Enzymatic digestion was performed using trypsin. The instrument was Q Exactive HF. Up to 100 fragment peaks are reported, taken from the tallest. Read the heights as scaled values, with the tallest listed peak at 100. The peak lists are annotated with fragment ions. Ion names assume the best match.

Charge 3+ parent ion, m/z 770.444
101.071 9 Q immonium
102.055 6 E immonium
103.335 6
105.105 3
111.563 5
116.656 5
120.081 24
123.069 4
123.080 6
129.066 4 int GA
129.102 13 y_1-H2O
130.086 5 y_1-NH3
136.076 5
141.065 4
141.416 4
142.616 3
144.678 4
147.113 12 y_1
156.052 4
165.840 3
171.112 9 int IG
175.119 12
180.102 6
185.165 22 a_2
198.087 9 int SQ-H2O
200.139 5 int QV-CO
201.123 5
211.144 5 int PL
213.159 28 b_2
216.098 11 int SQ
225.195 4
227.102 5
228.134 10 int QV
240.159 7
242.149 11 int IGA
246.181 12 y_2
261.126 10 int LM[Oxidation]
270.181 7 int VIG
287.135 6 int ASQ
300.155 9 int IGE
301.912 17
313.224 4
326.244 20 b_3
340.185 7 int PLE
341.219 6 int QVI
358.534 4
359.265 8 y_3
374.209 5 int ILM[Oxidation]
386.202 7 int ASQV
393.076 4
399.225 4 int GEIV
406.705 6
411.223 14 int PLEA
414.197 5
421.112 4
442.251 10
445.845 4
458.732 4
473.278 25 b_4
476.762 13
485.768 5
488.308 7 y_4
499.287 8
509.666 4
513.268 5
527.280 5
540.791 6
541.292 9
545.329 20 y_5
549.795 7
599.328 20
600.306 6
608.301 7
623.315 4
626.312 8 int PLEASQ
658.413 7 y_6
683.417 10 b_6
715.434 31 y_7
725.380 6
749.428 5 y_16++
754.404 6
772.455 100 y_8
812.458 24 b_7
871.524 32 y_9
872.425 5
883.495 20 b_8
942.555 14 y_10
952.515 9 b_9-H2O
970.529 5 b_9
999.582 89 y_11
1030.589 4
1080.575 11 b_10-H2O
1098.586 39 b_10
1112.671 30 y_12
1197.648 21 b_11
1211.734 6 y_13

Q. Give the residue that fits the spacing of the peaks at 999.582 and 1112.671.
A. Gap of 113.089 observed, consistent with residue mass 113.084 for leucine or isoleucine (L/I).

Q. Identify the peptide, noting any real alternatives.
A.
1) VILM[Oxidation]PLEASQVIGAVGGIGEIVK [0.99]

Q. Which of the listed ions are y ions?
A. y1, y2, y3, y4, y5, y6, y7, y8, y9, y10, y11, y12, y13 and y16.

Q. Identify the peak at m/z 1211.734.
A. The peak at m/z 1211.734 is y_13: the last 13 residues (VIGAVGGIGEIVK), charge 1+.

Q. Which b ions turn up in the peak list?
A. b2, b3, b4, b6, b7, b8, b9, b10 and b11.